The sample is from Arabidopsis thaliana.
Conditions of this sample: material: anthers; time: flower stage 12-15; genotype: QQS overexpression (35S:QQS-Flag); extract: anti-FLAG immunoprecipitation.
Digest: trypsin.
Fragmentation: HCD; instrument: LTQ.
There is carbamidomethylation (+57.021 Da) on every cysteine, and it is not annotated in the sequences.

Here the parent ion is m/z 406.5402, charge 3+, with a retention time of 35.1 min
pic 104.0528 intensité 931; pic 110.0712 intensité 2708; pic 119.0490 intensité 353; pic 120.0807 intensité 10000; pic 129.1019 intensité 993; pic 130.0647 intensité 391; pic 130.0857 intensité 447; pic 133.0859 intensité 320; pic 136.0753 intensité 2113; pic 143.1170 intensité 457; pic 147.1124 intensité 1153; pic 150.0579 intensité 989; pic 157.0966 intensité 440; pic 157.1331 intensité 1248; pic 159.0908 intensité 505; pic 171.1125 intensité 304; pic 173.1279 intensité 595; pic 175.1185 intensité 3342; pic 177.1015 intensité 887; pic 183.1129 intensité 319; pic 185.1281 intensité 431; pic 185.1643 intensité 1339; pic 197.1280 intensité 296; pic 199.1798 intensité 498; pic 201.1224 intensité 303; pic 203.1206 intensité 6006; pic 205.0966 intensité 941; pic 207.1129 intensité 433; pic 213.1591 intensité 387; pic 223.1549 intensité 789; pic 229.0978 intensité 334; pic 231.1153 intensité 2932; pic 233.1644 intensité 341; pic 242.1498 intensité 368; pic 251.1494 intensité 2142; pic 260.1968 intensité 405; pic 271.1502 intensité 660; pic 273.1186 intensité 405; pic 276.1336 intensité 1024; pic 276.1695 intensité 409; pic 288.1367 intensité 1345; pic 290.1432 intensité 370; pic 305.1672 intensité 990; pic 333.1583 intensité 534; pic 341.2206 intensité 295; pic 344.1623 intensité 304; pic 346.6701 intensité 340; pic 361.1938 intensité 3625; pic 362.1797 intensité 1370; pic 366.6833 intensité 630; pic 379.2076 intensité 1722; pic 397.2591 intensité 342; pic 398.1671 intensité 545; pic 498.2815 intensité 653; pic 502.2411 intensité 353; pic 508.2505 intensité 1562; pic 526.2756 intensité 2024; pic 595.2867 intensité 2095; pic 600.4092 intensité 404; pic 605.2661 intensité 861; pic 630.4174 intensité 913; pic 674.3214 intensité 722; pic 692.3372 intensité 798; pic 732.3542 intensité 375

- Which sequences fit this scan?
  {"HLQFPSFADR": "confident, 99%"}

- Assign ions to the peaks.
  175.1185 y_1, 290.1432 y_2, 508.2505 y_4, 595.2867 y_5, 692.3372 y_6, 346.6701 y_6^2+, 251.1494 b_2, 379.2076 b_3, 526.2756 b_4, 273.1186 y_2-NH3, 674.3214 y_6-H2O, 361.1938 b_3-H2O, 362.1797 b_3-NH3, 223.1549 a_2, 498.2815 a_4, 242.1498 internal-LQ, 276.1336 internal-QF, 110.0712 imm(H), 120.0807 imm(F)

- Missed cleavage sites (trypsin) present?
  It has none.

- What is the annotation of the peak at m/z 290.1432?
  m/z 290.1432, ion y_2, the last 2 residues (DR), charge 1+.

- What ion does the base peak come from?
  m/z 120.0807 is imm(F): the immonium ion of phenylalanine.

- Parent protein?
  Isocitrate dehydrogenase [NAD] regulatory subunit 1, mitochondrial (IDH1, Q8LFC0), residues 321 to 330; number of other genes with the same peptide: 3.